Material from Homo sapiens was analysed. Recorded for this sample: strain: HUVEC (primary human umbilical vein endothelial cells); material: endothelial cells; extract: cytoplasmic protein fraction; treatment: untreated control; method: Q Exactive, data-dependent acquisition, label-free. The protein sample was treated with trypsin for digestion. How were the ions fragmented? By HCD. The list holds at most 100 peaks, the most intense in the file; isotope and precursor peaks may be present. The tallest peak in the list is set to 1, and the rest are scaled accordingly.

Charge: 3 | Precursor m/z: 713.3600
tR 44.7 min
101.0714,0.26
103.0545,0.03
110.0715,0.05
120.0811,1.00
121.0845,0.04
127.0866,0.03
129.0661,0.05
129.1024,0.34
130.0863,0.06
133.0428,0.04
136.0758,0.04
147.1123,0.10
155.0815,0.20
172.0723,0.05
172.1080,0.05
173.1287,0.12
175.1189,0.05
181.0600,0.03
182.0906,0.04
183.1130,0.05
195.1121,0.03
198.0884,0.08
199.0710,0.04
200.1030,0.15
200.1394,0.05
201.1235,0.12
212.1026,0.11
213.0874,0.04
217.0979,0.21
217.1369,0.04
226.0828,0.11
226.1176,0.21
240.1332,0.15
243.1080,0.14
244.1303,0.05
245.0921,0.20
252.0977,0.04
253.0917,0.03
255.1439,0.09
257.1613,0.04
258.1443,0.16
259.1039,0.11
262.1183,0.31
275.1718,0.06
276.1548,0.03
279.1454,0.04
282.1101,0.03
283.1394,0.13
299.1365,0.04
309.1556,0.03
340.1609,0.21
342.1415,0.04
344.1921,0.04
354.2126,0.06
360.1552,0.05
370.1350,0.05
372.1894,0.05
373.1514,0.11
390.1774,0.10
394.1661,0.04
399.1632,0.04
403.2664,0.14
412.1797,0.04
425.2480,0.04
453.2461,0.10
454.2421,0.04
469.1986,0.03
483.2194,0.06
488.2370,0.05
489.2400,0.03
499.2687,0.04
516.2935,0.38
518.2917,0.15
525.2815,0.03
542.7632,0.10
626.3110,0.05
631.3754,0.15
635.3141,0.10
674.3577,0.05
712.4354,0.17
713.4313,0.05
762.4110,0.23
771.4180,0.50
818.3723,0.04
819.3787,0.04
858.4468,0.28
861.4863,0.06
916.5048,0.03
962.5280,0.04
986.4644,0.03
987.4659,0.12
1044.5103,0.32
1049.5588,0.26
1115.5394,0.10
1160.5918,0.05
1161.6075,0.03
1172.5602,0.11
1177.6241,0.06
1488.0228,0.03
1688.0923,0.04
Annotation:
  120.0811 immonium F
  129.1024 y1-H2O
  262.1183 b2
  1049.5588 y9
  101.0714 immonium Q
  762.4110 y6
  245.0921 b2-NH3
  258.1443 y2-NH3
  518.2917 y4
  631.3754 y5
  403.2664 y3
  987.4659 b18-NH3++
  259.1039 internal SGN
  373.1514 b3-NH3
  147.1123 y1
  390.1774 b3
  275.1718 y2
  861.4863 y7
  130.0863 y1-NH3
  1177.6241 y10
  1160.5918 y10-NH3
  360.1552 internal MLD
  372.1894 internal DKQ
  257.1613 y2-H2O
  962.5280 y8
  121.0845 immonium F iso1
  525.2815 y9++
Proposed peptide: FNQAQSGNIQSTVMLDKQK at M+1
Match confidence: 45%
Other possibilities: FNQAQSGN(deam)IQSTVMLDKQK, probability 30%; FNQAQ(deam)SGNIQSTVMLDKQK, probability 15%
Source protein: Signal transducer and activator of transcription 1-alpha/beta (STAT1, P42224); Protein positions: 122-140; Protein's organism: Homo sapiens; Measured neutral mass: 2137.058 Da (M+1 peak)